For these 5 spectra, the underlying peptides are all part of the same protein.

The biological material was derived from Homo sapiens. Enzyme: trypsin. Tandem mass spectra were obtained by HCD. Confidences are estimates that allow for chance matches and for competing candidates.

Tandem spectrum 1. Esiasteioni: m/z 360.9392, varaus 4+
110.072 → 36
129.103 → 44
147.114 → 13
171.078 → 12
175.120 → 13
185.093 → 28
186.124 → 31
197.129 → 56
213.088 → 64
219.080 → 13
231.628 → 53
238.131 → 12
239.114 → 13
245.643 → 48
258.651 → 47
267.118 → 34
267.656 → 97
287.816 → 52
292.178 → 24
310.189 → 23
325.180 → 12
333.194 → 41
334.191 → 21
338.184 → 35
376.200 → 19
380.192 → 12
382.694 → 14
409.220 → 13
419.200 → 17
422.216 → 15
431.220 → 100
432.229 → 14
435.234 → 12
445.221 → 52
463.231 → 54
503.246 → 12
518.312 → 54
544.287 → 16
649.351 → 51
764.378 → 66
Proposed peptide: EIHTVPDMGKWK, very strong
Ions assigned:
147.114  y1
333.194  y2
518.312  y4
649.351  y5
325.180  y5(2+)
764.378  y6
382.694  y6(2+)
431.220  y7(2+)
287.816  y7(3+)
380.192  b3
129.103  y1-H2O
422.216  y7-H2O(2+)
463.231  b4-H2O
338.184  internal HTV
435.234  internal HTVP
503.246  internal MGKW
110.072  H immonium

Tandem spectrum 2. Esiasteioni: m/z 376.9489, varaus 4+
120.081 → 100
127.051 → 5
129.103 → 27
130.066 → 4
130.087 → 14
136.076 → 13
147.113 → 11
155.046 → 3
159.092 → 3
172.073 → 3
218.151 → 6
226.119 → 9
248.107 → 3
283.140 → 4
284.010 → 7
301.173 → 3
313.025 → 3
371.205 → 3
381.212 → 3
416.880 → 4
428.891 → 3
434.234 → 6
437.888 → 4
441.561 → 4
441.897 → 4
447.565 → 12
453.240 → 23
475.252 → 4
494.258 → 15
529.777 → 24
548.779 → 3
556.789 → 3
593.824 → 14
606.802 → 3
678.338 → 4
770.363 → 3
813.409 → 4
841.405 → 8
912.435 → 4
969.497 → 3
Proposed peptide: FGNKAYRTWYAK, very strong
Ions assigned:
147.113  y1
218.151  y2
381.212  y3
494.258  y7(2+)
529.777  y8(2+)
593.824  y9(2+)
434.234  y10(3+)
453.240  y11(3+)
129.103  y1-H2O
130.087  y1-NH3
969.497  y7-H2O
172.073  internal GN
371.205  internal GNKA
120.081  F immonium
136.076  Y immonium
159.092  W immonium

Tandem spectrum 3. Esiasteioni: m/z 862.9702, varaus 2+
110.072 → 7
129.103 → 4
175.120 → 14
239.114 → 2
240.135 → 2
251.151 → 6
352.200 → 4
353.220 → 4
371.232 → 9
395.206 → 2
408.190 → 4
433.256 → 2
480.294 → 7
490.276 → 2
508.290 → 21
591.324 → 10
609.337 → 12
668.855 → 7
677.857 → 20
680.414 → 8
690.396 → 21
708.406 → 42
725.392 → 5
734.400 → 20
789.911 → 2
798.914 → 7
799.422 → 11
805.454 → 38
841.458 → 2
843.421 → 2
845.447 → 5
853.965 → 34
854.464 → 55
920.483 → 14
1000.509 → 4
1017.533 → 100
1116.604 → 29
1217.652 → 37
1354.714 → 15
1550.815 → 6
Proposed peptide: KEIHTVPDMGKWKR, very strong
Ions assigned:
175.120  y1
1017.533  y8
1116.604  y9
1217.652  y10
1354.714  y11
677.857  y11(2+)
734.400  y12(2+)
798.914  y13(2+)
371.232  b3
508.290  b4
609.337  b5
708.406  b6
805.454  b7
920.483  b8
1550.815  b13
1000.509  y8-NH3
668.855  y11-H2O(2+)
725.392  y12-H2O(2+)
789.911  y13-H2O(2+)
240.135  b2-H2O
353.220  b3-H2O
490.276  b4-H2O
591.324  b5-H2O
690.396  b6-H2O
480.294  a4
680.414  a6
853.965  precursor-H2O(2+)
854.464  precursor-NH3(2+)
239.114  internal HT
251.151  internal IH
352.200  internal IHT
110.072  H immonium
799.422  y13(2+)+i

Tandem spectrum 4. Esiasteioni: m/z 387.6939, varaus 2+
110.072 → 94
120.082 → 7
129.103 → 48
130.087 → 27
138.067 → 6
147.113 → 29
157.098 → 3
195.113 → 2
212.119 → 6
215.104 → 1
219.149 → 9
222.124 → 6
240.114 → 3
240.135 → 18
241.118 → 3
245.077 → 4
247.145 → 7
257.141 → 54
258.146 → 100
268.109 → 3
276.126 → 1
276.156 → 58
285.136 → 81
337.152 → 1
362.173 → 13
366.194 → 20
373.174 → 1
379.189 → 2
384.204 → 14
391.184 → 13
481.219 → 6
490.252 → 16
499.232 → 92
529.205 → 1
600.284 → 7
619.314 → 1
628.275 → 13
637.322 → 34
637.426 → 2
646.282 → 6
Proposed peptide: HFVDEK, very strong
Ions assigned:
147.113  y1
276.156  y2
391.184  y3
490.252  y4
637.322  y5
285.136  b2
384.204  b3
499.232  b4
628.275  b5
129.103  y1-H2O
130.087  y1-NH3
258.146  y2-H2O
373.174  y3-H2O
619.314  y5-H2O
366.194  b3-H2O
481.219  b4-H2O
257.141  a2
600.284  a5
215.104  internal VD
219.149  internal FV-CO
245.077  internal DE
247.145  internal FV
362.173  internal FVD
110.072  H immonium
120.082  F immonium

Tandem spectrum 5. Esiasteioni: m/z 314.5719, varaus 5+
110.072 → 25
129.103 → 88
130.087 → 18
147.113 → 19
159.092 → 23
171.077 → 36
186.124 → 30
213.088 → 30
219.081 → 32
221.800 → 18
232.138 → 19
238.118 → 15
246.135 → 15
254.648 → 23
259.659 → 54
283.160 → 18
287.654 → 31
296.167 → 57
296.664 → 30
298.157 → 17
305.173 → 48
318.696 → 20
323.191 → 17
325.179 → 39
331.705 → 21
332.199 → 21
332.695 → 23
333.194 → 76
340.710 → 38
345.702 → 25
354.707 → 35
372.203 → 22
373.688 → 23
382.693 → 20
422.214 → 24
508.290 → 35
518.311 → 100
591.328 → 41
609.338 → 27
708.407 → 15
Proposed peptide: KEIHTVPDMGKWK, very strong
Ions assigned:
147.113  y1
333.194  y2
518.311  y4
259.659  y4(2+)
325.179  y5(2+)
382.693  y6(2+)
508.290  b4
254.648  b4(2+)
609.338  b5
305.173  b5(2+)
708.407  b6
354.707  b6(2+)
129.103  y1-H2O
130.087  y1-NH3
373.688  y6-H2O(2+)
422.214  y7-H2O(2+)
246.135  b4-NH3(2+)
591.328  b5-H2O
296.167  b5-H2O(2+)
345.702  b6-H2O(2+)
186.124  internal GK
213.088  internal PD
372.203  internal GKW
110.072  H immonium
159.092  W immonium

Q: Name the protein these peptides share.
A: Serine/threonine-protein phosphatase 2A activator (PTPA, Q15257).

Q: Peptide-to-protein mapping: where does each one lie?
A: KEIHTVPDMGKWK (28-40), KEIHTVPDMGKWKR (28-41), EIHTVPDMGKWK (29-40), FGNKAYRTWYAK (135-146), HFVDEK (272-277).

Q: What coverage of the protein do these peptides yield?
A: 9% of the protein: 32 of 358 residues.